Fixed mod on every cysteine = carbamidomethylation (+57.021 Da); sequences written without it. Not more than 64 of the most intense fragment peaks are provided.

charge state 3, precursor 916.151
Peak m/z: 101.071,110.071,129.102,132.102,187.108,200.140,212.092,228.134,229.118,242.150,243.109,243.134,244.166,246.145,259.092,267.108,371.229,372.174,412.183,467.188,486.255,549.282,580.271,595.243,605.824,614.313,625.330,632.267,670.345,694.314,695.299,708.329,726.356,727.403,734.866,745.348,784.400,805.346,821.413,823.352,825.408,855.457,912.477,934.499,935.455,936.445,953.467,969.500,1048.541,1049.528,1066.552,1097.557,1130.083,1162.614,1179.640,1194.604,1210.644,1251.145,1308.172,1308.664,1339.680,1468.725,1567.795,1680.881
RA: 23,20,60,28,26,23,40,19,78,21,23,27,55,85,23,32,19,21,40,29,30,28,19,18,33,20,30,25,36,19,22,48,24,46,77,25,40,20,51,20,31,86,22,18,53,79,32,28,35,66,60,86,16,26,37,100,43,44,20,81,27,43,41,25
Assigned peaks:
y1 +L 132.102
y2 +N 246.145
y5 +HEL 625.330
y7 +AE 825.408
y8 +Q 953.467
y9 +L 1066.552
y10 +I 1179.640
b3 +KLE 371.229
b4 +D 486.255
b5 +Q 614.313
b6 +L 727.403
b7 +Q 855.457
b8 +G 912.477
b9 +G 969.500
b10 +Q 1097.557
b10²⁺ 549.282
b11 +L 1210.644
b11²⁺ 605.824
b12 +E 1339.680
b12²⁺ 670.345
b13 +E 1468.725
b13²⁺ 734.866
b14 +V 1567.795
b14²⁺ 784.400
b15 +I 1680.881
b20²⁺ 1130.083
b21²⁺ +E 1194.604
b22²⁺ +L 1251.145
b23²⁺ +N 1308.172
y2-H2O 228.134
y2-NH3 229.118
y8-H2O 935.455
y8-NH3 936.445
y9-H2O 1048.541
y9-NH3 1049.528
y10-NH3 1162.614
b13-NH3²⁺ 726.356
QL internal 242.150
QGG internal 243.109
LE internal 243.134
EE internal 259.092
EH internal 267.108
LEE internal 372.174
AEHE internal 467.188
immonium Q 101.071
immonium H 110.071
Best match: KLEDQLQGGQLEEVILQAEHELNL
Confidence: near certain
Formula: C119H196N32O42
Theoretical neutral mass: 2745.4185 Da
Matched intensity: 75%
Bonds covered: 20 of 23
Source protein: NADH dehydrogenase [ubiquinone] 1 alpha subcomplex subunit 5 (NDUFA5, Q16718)
Protein's organism: Homo sapiens
Peptide ends: one end was not made by the enzyme
Order not shown by the fragments: K1-E3, A18-E19

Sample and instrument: The sample was prepared from Homo sapiens. Sample details: material: right atrium biopsy; clinical group: mitral valve regurgitation; fraction: 10. The proteins were cleaved with trypsin. Acquisition details: instrument Q Exactive, fragmentation HCD.